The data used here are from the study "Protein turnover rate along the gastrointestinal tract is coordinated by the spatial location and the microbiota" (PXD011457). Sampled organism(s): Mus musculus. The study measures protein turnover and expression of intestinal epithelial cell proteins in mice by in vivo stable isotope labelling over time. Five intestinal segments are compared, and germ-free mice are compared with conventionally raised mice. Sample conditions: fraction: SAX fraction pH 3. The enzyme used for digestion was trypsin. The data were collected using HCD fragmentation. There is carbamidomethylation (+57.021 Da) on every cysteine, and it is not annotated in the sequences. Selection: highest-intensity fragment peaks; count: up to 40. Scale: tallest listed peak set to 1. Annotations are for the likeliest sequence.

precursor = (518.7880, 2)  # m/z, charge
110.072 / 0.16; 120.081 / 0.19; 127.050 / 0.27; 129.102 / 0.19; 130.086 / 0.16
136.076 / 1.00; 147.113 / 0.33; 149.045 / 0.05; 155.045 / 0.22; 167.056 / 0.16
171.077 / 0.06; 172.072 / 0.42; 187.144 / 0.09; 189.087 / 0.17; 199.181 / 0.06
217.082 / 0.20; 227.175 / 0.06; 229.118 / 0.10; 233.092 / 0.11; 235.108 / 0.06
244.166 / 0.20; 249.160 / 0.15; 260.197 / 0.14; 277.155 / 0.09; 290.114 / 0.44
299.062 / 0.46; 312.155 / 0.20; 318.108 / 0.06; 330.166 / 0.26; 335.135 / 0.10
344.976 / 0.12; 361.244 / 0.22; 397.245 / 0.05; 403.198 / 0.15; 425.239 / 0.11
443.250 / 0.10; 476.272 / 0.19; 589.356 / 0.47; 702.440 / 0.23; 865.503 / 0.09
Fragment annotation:
| m/z | ion |
|---|---|
| 147.113 | y1 |
| 260.197 | y2 |
| 361.244 | y3 |
| 476.272 | y4 |
| 589.356 | y5 |
| 702.440 | y6 |
| 865.503 | y7 |
| 172.072 | b2 |
| 335.135 | b3 |
| 129.102 | y1-H2O |
| 130.086 | y1-NH3 |
| 155.045 | b2-NH3 |
| 318.108 | b3-NH3 |
| 189.087 | internal DT-CO |
| 199.181 | internal LL-CO |
| 217.082 | internal DT |
| 227.175 | internal LL |
| 229.118 | internal LD |
| 249.160 | internal YL-CO |
| 277.155 | internal YL |
| 312.155 | internal LDT-H2O |
| 330.166 | internal LDT |
| 443.250 | internal LLDT |
| 136.076 | Imm-Y |
Suggested sequence: GNYLLDTIK [secure, 99%]
PTMs: none; Elemental formula: C47H77N11O15; Mass error: +1.3 ppm; Cleavages seen: 7 of 8; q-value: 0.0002; Protein: Alpha-1,3-mannosyl-glycoprotein 4-beta-N-acetylglucosaminyltransferase C (Mgat4c, Q9D306); Position in protein: 113-121; Taxon: Mus musculus; Order taken from the database: G1-N2